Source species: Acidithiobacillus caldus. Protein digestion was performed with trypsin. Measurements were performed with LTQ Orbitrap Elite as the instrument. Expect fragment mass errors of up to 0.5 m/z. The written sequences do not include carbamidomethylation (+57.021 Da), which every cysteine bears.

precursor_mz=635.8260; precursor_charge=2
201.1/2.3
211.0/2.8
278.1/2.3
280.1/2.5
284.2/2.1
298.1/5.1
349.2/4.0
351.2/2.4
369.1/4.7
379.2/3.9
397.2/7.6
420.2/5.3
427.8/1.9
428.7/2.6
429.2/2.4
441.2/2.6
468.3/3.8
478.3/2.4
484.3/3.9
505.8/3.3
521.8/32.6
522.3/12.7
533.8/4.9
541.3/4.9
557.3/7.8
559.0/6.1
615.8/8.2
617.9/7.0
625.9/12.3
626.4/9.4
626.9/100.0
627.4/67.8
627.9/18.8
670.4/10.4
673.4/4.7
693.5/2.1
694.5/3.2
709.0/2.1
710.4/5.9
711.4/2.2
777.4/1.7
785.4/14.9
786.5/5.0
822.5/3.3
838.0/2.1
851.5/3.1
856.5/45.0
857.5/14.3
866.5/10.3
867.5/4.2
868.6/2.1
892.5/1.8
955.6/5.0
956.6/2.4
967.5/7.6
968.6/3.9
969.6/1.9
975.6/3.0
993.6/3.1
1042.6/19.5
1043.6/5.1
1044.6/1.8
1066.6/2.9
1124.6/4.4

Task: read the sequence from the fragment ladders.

With a charge of 2+, the precursor at m/z 635.8260 amounts to 1269.637 Da as a neutral molecule.

y ions in order from the C-terminus, measured from water plus a proton (19.018):
y2 278.1: +259.1 = maybe C(+57.02) + V, or K/Q + M; order not shown
y3 349.2: +71.1 = A
y4 420.2: +71.0 = A
y5 557.3: +137.1 = H
y6 670.4: +113.1 = L/I
y7 785.4: +115.0 = D
y8 856.5: +71.1 = A
y9 955.6: +99.1 = V
y10 1042.6: +87.0 = S
Gap between the last y ion and the whole peptide (MH+): 228.0 = maybe D + L/I, or E + V, or M + P, or N + N; order not shown

With a proton (1.007) as the starting point, the b ladder from the N-terminus reads:
b 851.5: +850.5 = an unread stretch
b 993.6: +142.1 = tentatively A + A
From the final b ion to the whole peptide (MH+ minus water): 259.0 = maybe C(+57.02) + V, or K/Q + M; order not shown

These steps get as far as [228.0 Da]SVADLHAA[259.1 Da], leaving the gaps open. Leu and Ile weigh the same, so both are written L.

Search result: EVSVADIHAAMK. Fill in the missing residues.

228.0: EV, 228.111 by calculation
259.1: MK, 259.135 by calculation
Peptide mass: 1269.639 Da (calculated).

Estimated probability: 99%
Peak annotations:
  626.9 prec-H2O++
  856.5 y8
  521.8 y10++
  1042.6 y10
  785.4 y7
  857.5 y8 isotope
  670.4 y6
  557.3 y5
  397.2 b4-H2O
  420.2 y4
  1043.6 y10 isotope
  786.5 y7 isotope
  955.6 y9
  349.2 y3
  468.3 b5-H2O
  993.6 b10
  851.5 b8
  975.6 b10-H2O
  478.3 y9++
  956.6 y9 isotope
  201.1 a2
  278.1 y2